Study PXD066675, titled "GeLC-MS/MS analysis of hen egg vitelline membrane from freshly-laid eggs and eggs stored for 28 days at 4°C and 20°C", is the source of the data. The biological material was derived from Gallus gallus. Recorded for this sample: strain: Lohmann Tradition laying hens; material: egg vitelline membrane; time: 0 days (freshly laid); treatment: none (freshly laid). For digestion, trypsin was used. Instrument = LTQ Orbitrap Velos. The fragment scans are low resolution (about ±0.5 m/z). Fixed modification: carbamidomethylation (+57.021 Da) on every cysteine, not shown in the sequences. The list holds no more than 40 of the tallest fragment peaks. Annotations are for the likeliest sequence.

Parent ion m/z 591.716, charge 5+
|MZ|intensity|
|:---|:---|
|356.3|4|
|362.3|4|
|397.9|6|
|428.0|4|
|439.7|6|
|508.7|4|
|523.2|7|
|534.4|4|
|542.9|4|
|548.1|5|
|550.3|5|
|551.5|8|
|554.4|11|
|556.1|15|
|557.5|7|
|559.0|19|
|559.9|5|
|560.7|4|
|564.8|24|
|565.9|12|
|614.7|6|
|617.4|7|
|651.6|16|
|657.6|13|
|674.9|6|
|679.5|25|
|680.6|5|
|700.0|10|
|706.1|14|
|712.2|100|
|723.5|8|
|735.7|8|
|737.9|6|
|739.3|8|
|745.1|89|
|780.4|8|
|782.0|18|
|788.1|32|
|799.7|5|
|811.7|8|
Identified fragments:
  657.6 y18 3+
  712.2 y19 3+
  745.1 y20 3+
  788.1 y21 3+
  811.7 y22 3+
  723.5 b7
  356.3 y3-H2O
  700.0 y13-H2O 2+
Peptide: LKPIAAEVYEHTEGSTTSYYAVAVVKK, probable
Calculated mass: 2953.5437 Da
Share of listed intensity explained: 48%
Backbone bonds with an ion: 5 of 26
Residues whose order the peaks leave open: L1-A5, E10-K27